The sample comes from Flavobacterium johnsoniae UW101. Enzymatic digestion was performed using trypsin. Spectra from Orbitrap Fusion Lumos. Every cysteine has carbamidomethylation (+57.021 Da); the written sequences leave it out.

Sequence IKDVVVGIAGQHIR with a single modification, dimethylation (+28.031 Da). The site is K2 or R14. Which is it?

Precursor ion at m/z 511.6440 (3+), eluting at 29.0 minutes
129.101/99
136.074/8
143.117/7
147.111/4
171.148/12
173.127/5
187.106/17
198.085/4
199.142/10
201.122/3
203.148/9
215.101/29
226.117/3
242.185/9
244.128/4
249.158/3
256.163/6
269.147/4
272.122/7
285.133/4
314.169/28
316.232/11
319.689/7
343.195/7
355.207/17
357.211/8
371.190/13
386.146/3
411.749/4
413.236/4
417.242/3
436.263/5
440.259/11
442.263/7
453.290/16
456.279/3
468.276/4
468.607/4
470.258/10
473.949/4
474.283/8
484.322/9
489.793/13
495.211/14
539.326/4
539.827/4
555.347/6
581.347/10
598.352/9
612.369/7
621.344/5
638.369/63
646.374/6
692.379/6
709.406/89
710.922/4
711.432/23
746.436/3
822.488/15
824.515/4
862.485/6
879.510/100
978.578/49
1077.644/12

y_5 at 638.369, y_6 at 709.406 and y_8 at 879.510 can be explained by R14 but not by K2. The modification is located at R14, i.e. IKDVVVGIAGQHIR[+28.0313].

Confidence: good, 90%
Explained peaks: 171.15 [int. VV-CO], 187.11 [int. DV-CO], 199.14 [int. VV], 203.15 [y_1], 215.10 [int. DV], 242.19 [b_2], 244.13 [int. KD], 256.16 [int. VVG], 314.17 [int. DVV], 316.23 [y_2], 319.69 [y_5++], 343.20 [int. KDV], 355.21 [y_6++], 357.21 [b_3], 411.75 [y_7++], 413.24 [int. DVVV], 436.26 [y_3-NH3], 440.26 [y_8++], 442.26 [int. KDVV], 453.29 [y_3], 456.28 [b_4], 468.28 [b_10-NH3++], 473.95 [y_13+++], 489.79 [y_9++], 539.33 [y_10++], 539.83 [y_10++ isotope], 555.35 [b_5], 581.35 [y_4], 621.34 [y_5-NH3], 638.37 [y_5], 646.37 [y_12++], 692.38 [y_6-NH3], 709.41 [y_6], 711.43 [b_7], 822.49 [y_7], 824.52 [b_8], 862.49 [y_8-NH3], 879.51 [y_8], 978.58 [y_9], 1077.64 [y_10]